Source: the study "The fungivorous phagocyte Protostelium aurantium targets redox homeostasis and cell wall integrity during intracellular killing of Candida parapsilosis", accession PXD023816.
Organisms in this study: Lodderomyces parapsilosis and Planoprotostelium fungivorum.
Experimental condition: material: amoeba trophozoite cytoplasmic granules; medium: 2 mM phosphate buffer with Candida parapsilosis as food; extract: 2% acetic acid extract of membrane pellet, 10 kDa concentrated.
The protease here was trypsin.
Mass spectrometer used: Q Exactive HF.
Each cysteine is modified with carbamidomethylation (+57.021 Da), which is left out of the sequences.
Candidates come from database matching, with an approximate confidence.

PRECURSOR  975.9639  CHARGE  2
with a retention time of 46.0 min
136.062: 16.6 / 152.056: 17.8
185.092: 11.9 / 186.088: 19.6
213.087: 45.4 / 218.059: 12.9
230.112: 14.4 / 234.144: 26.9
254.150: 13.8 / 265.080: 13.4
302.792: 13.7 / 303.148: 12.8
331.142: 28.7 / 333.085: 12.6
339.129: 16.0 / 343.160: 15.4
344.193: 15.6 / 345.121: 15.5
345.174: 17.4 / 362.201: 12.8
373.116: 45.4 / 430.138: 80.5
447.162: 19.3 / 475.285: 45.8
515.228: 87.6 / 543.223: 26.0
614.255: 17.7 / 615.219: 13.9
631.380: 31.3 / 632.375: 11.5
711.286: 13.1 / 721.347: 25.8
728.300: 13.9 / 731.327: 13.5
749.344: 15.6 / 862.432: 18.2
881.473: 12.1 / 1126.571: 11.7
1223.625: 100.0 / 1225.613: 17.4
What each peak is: 234.144 (y2), 362.201 (y3), 475.285 (y4), 631.380 (y6), 881.473 (y8), 1126.571 (y11), 1223.625 (y12), 186.088 (b2), 615.219 (b6), 728.300 (b7), 344.193 (y3-H2O), 345.174 (y3-NH3), 711.286 (b7-NH3), 331.142 (internal-CGI), 333.085 (internal-DCG), 343.160 (internal-PTGS), 373.116 (internal-PDC), 430.138 (internal-PDCG), 543.223 (internal-PDCGI)
Suggested sequence: ANPDCGIPTGSSYGVLQSK
Conf.: 99%
Calculated monoisotopic mass: 1949.9153 Da
Explained intensity: 56%
Bonds covered: 9 of 18
From protein: Peptidase S53 domain-containing protein (PROFUN_15294, A0A2P6MMB1)
Residues: 436-454
Species: Planoprotostelium fungivorum
Neutral mass: 1949.913 Da
Stretches of unproven order: A1-N2, P3-G6, T9-S11, S12-Y13, G14-V15, S18-K19